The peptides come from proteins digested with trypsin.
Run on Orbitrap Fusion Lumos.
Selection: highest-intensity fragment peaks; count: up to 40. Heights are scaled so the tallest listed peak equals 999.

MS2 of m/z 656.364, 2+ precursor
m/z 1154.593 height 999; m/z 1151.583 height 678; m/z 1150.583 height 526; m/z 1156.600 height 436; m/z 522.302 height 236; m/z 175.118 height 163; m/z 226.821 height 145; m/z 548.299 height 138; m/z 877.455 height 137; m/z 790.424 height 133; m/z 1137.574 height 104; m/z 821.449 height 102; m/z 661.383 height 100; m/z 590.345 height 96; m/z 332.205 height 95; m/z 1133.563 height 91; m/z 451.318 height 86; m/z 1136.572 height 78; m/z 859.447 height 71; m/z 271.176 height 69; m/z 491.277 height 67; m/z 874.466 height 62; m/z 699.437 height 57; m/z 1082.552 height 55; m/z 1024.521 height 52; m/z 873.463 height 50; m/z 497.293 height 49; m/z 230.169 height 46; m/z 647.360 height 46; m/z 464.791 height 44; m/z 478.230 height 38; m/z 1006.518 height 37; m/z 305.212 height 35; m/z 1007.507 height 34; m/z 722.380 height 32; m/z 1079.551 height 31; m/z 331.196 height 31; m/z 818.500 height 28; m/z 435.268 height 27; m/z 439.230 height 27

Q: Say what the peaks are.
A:
522.30 y4
175.12 y1
877.46 b6
790.42 b5
821.45 y7
661.38 b4
590.35 b3
859.45 b6-18
271.18 y2-17
491.28 b2
1024.52 b7
647.36 precursor-18^2+
1006.52 b7-18
305.21 intact tag
722.38 y6
435.27 y3

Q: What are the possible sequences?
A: [TMTpro]-GEVAESFLR 99%

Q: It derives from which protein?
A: DNA polymerase III subunit alpha (dnaE, Q6MLD4), residues 143 to 151.

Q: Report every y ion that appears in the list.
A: y1, y3, y4, y6 and y7.

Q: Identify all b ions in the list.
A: b2, b3, b4, b5, b6 and b7.